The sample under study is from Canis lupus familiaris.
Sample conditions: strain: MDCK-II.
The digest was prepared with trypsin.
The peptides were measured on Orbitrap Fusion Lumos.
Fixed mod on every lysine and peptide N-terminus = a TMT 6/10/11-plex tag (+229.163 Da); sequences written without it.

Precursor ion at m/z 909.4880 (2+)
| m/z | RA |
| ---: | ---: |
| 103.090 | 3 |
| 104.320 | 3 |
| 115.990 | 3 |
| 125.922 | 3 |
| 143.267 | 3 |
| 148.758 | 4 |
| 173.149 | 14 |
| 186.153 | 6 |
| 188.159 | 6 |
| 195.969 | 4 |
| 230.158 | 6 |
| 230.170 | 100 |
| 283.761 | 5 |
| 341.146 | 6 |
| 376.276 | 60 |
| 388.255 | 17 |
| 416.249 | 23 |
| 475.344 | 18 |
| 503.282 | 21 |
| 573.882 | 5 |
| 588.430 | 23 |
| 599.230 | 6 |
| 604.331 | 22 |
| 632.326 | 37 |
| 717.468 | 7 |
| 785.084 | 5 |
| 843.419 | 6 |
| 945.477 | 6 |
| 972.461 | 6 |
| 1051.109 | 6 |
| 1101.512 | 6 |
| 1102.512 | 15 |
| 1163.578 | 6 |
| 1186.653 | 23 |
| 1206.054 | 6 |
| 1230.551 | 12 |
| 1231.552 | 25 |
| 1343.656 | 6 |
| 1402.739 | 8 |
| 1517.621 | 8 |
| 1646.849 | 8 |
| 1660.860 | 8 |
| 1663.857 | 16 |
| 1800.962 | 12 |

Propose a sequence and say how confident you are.
WSEPNEEELVK
Est. probability: 99%

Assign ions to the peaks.
230.170 -> intact tag | 341.146 -> internal EPN | 376.276 -> y1 | 388.255 -> a1 | 416.249 -> b1 | 475.344 -> y2 | 503.282 -> b2 | 588.430 -> y3 | 599.230 -> internal PNEEE | 604.331 -> a3 | 632.326 -> b3 | 717.468 -> y4 | 843.419 -> b5 | 972.461 -> b6 | 1101.512 -> b7 | 1186.653 -> y8 | 1230.551 -> b8 | 1402.739 -> y10

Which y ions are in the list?
y1, y2, y3, y4, y8 and y10.